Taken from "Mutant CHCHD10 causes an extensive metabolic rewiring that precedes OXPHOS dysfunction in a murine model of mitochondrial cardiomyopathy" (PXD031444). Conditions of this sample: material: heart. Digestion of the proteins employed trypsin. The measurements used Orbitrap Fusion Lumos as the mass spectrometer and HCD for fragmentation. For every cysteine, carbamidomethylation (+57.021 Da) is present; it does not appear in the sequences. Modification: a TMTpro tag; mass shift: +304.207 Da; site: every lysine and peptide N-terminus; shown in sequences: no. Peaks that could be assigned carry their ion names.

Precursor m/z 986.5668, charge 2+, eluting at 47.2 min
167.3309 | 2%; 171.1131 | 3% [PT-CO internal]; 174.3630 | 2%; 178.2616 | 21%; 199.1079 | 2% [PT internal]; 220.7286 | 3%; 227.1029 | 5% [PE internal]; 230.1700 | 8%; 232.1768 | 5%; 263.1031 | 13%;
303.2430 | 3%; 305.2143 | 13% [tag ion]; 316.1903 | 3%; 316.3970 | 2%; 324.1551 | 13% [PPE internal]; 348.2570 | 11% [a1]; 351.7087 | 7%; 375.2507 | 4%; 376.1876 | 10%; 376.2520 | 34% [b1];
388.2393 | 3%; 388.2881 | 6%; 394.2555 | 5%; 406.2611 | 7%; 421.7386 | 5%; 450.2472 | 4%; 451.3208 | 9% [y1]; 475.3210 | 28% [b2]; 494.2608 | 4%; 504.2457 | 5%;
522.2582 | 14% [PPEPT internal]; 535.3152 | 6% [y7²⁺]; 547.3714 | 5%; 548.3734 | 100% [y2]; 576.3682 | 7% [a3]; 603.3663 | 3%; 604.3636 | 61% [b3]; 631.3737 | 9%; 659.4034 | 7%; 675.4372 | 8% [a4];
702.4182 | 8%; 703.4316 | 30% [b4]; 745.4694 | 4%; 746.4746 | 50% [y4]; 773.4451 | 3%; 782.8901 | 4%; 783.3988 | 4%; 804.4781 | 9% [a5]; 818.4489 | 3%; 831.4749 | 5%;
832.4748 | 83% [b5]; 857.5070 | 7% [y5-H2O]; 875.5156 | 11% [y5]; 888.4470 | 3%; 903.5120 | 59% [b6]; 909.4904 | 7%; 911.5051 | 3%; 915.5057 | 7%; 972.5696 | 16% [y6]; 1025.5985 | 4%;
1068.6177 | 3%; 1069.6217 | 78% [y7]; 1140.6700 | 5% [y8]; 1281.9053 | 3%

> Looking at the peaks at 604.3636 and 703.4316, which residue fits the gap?
A gap of 99.0680 fits valine (V), residue mass 99.0684.

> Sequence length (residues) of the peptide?
Residue count: 13.

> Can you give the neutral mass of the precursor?
1971.119 Da, which is the difference m/z − 1.00728 multiplied by 2.

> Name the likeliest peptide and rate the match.
AVEVEAPPEPTPK (high)

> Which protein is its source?
Titin (Ttn, A2ASS6), residues 12775 to 12787.

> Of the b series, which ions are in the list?
b1, b2, b3, b4, b5 and b6.